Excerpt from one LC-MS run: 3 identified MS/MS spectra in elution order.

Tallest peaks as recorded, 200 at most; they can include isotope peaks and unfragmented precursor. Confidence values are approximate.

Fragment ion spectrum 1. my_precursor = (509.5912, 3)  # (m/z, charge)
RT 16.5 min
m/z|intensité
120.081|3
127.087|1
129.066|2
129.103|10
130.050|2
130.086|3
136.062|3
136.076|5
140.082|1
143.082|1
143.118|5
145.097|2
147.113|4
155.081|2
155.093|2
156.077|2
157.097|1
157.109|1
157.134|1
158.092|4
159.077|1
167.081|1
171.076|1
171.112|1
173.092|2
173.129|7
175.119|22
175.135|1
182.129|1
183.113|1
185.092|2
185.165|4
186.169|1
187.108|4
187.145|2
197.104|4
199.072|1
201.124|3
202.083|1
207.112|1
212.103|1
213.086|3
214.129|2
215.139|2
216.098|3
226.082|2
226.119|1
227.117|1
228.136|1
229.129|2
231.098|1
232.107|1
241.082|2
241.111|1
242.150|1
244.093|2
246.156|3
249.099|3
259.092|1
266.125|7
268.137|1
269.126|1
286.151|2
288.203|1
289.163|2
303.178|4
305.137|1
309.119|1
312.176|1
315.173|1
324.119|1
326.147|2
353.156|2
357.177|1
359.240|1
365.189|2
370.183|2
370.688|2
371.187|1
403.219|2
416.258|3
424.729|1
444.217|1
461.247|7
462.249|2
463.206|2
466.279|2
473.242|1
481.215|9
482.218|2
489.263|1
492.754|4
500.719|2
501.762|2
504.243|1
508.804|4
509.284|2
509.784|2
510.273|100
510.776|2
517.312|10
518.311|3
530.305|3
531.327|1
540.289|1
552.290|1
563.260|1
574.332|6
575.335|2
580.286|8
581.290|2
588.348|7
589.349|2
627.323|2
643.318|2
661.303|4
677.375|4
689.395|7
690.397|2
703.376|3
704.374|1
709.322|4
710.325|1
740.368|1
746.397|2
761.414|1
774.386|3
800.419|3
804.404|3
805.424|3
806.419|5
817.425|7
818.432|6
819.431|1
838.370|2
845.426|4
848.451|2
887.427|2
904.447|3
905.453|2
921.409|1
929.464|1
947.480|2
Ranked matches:
  HQSQVEETATLQR [secure, 99%]
Explained intensity: 25%; Cleavages seen: 11 of 12; Protein's organism: Mus musculus; Order not fixed by the main ion series: H1-Q2
Interpreted peaks: 157.109 is y1-18, 158.092 is y1-17, 175.119 is y1, 232.107 is b4-18^2, 241.111 is b4^2, 249.099 is b2-17, 266.125 is b2, 286.151 is y2-17, 303.178 is y2, 353.156 is b3, 357.177 is QVE internal, 416.258 is y3, 463.206 is b4-18, 481.215 is b4, 482.218 is b4+i, 517.312 is y4, 518.311 is y4+i, 552.290 is a5, 563.260 is b5-17, 580.286 is b5, 581.290 is b5+i, 588.348 is y5, 589.349 is y5+i, 689.395 is y6, 690.397 is y6+i, 709.322 is b6, 710.325 is b6+i, 838.370 is b7, 921.409 is b8-18, 929.464 is y8-18, 947.480 is y8
Probably mixed in: GREFGNLAR (2+), giving 214.129 is b2, 246.156 is y2, 359.240 is y3, 530.305 is y5, 661.303 is b6, 677.375 is y6, 774.386 is b7, 806.419 is y7, 845.426 is b8

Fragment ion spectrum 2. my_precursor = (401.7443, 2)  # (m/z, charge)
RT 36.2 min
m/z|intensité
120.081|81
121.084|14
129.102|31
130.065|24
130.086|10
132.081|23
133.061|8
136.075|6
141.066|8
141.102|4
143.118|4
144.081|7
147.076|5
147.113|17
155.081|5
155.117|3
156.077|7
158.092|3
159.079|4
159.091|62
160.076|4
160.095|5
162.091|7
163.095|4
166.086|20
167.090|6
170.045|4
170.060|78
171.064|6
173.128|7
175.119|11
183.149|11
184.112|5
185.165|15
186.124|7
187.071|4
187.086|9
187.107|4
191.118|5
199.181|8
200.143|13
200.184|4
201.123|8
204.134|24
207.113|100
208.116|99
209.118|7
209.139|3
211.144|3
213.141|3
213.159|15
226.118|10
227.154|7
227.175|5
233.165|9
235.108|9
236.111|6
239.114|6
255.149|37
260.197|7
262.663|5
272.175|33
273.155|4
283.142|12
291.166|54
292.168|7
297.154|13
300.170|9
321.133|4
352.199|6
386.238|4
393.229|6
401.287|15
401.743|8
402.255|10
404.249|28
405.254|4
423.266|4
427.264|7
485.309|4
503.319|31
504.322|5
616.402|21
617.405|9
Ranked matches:
  WLVLSGK [secure, 99%]
Explained intensity: 32%; Cleavages seen: 6 of 6; Protein's organism: Mus musculus; Order not fixed by the main ion series: none
Interpreted peaks: 129.102 is y1-18, 130.086 is y1-17, 147.113 is y1, 159.091 is Imm-W, 160.095 is Imm-W+i, 186.124 is y2-18, 187.107 is y2-17, 204.134 is y2, 272.175 is a2, 273.155 is y3-18, 291.166 is y3, 292.168 is y3+i, 300.170 is b2, 386.238 is y4-18, 393.229 is p-17^2, 401.743 is p^2, 404.249 is y4, 405.254 is y4+i, 485.309 is y5-18, 503.319 is y5, 504.322 is y5+i, 616.402 is y6, 617.405 is y6+i

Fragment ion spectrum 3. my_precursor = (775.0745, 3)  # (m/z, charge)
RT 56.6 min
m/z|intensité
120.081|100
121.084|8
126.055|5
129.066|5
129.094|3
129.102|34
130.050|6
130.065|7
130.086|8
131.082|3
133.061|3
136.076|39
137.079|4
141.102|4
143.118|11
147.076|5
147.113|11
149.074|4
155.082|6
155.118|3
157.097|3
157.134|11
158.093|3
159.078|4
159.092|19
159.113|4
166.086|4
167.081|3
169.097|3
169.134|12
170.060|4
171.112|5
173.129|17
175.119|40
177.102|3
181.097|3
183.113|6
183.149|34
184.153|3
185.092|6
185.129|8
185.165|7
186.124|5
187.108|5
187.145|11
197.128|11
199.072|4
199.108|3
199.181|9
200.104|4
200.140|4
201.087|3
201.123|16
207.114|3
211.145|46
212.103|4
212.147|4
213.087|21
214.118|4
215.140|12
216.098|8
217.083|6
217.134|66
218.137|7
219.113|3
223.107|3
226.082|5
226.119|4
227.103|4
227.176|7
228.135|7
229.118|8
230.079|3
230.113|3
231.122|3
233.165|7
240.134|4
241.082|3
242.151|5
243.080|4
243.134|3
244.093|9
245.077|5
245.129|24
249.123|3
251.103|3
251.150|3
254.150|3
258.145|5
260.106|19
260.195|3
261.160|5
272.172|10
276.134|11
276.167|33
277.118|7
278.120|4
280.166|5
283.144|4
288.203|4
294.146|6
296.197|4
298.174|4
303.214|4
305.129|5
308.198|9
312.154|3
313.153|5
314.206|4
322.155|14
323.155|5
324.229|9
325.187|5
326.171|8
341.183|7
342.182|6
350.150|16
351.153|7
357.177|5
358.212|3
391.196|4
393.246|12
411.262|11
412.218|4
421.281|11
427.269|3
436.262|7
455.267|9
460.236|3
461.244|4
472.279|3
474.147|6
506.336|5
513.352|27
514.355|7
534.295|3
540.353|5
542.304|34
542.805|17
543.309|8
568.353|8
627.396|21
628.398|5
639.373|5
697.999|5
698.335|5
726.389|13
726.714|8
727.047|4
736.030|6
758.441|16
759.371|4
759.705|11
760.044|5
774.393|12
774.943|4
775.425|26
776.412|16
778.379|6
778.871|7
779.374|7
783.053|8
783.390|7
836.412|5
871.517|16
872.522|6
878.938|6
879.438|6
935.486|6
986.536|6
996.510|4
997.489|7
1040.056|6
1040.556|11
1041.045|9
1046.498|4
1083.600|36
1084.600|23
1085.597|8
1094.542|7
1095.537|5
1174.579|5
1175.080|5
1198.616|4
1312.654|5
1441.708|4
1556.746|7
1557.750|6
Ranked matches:
  FPPLISINENDPDLMNPIKR [secure, 99%]
Explained intensity: 37%; Cleavages seen: 15 of 19; Order not fixed by the main ion series: F1-P2, P3-L4, S6-I7, P17-I18
Interpreted peaks: 120.081 is Imm-F, 121.084 is Imm-F+i, 158.093 is y1-17, 175.119 is y1, 200.140 is y3-17^2, 217.134 is a2, 218.137 is a2+i, 245.129 is b2, 303.214 is y2, 308.198 is PPL internal, 314.206 is y5^2, 324.229 is PLI internal, 325.187 is NPI internal, 326.171 is PDL internal, 357.177 is INE internal, 411.262 is PLIS internal, 421.281 is PPLI internal, 427.269 is a4, 436.262 is y7^2, 455.267 is b4, 513.352 is y4, 514.355 is y4+i, 540.353 is a5, 542.304 is y9^2, 542.805 is y9^2+i, 543.309 is y9^2+2i, 568.353 is b5, 627.396 is y5, 628.398 is y5+i, 758.441 is y6, 778.379 is y13^2, 871.517 is y7, 872.522 is y7+i, 986.536 is y8, 1040.056 is y18^2, 1040.556 is y18^2+i, 1083.600 is y9, 1084.600 is y9+i, 1085.597 is y9+2i, 1198.616 is y10, 1312.654 is y11, 1441.708 is y12

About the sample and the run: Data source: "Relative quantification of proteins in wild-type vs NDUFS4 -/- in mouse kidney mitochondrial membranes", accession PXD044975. Sample origin: Mus musculus. Conditions of this sample: material: kidney mitochondrial membranes; genotype: wild type; health: healthy; time: age 4-5 weeks. Peptides were generated by digestion with trypsin. Fragmentation: HCD; instrument: Q Exactive HF.